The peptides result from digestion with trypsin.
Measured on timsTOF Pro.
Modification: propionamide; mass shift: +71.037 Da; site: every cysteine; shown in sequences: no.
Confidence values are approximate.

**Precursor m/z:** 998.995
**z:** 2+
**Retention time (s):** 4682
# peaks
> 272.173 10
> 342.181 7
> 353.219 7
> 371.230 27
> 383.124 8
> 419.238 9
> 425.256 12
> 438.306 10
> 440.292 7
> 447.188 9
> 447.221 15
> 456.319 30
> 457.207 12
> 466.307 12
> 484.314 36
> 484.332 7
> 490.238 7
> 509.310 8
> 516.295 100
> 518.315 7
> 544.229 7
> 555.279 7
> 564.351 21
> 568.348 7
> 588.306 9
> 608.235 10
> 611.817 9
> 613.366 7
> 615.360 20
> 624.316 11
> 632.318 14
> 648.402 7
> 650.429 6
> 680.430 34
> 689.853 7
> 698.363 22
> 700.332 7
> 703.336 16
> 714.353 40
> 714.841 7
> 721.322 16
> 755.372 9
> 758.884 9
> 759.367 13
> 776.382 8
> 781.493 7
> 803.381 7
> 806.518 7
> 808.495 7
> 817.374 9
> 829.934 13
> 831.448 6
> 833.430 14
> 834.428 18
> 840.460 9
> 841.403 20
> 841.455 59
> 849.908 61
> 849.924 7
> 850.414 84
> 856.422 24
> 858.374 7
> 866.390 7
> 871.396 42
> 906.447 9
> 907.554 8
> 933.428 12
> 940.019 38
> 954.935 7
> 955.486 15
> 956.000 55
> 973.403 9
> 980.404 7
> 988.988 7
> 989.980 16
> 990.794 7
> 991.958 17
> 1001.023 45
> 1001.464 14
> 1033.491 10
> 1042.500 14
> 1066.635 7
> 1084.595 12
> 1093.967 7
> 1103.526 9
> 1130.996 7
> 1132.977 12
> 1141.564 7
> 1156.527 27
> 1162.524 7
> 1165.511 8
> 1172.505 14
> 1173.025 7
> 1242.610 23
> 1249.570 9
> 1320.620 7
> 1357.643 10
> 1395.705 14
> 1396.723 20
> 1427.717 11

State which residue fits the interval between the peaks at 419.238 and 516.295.
The interval measures 97.057 and matches proline (P), residue mass 97.053.

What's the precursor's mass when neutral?
The expression (m/z − 1.00728) × 2 evaluates to 1995.975 Da.

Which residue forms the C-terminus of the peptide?
Arginine (R).

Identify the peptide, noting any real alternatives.
ANIPIMDTGENPEVPFPR - firm

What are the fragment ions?
| m/z | ion |
|---|---|
| 272.173 | y2 |
| 419.238 | y3 |
| 516.295 | y4 |
| 615.360 | y5 |
| 841.455 | y7 |
| 955.486 | y8 |
| 1141.564 | y10 |
| 1242.610 | y11 |
| 1357.643 | y12 |
| 849.908 | y15²⁺ |
| 906.447 | y16²⁺ |
| 509.310 | b5 |
| 755.372 | b7 |
| 856.422 | b8 |
| 1042.500 | b10 |
| 1156.527 | b11 |
| 841.403 | y15-NH3²⁺ |
| 989.980 | precursor-H2O²⁺ |
| 342.181 | PIM internal |
| 457.207 | PIMD internal |
| 850.414 | y15²⁺ M+1 |